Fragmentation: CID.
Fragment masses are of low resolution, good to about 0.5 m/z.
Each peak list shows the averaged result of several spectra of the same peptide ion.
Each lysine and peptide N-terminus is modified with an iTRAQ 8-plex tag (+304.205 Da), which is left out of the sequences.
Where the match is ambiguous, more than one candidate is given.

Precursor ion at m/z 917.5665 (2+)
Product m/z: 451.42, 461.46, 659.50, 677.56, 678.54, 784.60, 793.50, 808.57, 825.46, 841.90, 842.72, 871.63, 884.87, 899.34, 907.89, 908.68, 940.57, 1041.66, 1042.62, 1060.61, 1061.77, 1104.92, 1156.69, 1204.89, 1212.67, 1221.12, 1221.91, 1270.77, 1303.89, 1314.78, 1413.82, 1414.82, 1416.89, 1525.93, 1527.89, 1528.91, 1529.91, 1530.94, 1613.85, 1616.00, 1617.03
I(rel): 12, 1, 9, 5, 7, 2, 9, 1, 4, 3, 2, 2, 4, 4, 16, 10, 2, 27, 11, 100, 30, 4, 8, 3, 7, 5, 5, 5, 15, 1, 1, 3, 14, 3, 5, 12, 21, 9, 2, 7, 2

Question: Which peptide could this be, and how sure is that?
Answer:
  LLGADPSVVNLK - confident, 99%

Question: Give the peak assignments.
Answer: y1 (451.42) | b4 (659.50) | y3 (678.54) | b6 (871.63) | b7-H2O (940.57) | y7 (1060.61) | y7 isotope (1061.77) | b9 (1156.69) | b10 (1270.77) | y10 (1303.89) | y11 (1416.89)

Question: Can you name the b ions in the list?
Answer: b4, b6, b9 and b10.

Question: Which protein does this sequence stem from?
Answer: 2-C-methyl-D-erythritol 2,4-cyclodiphosphate synthase, chloroplastic (ISPF, Q9CAK8), residues 193 to 204.

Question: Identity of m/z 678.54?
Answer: That's y3 at m/z 678.54, in other words the last 3 residues (NLK), charge 1+.

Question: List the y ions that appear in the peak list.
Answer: y1, y3, y7, y10 and y11.